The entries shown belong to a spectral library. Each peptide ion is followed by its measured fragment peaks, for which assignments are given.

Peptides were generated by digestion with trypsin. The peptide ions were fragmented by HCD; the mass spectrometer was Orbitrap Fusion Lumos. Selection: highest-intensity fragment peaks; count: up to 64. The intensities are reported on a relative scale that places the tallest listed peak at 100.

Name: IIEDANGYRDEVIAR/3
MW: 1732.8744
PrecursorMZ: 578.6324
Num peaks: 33
167.055 3
175.118 5 y1
178.211 7
186.086 3 int(AN)
199.171 3
199.179 35 a2
227.174 8 b2
239.094 4
262.139 6
267.786 3
273.603 3
345.223 4
355.069 3
356.069 7
383.153 4
449.690 3
450.193 4
460.250 6
475.000 6
486.563 3
552.206 4
570.784 22
573.334 8
587.349 6 y5
595.382 3
596.805 4 y10++
607.217 9
632.323 20 y11++
689.837 24 y12++
745.352 9 y13-H2O++
754.357 100 y13++
810.899 24 y14++
874.423 7
Posterior probability: 99%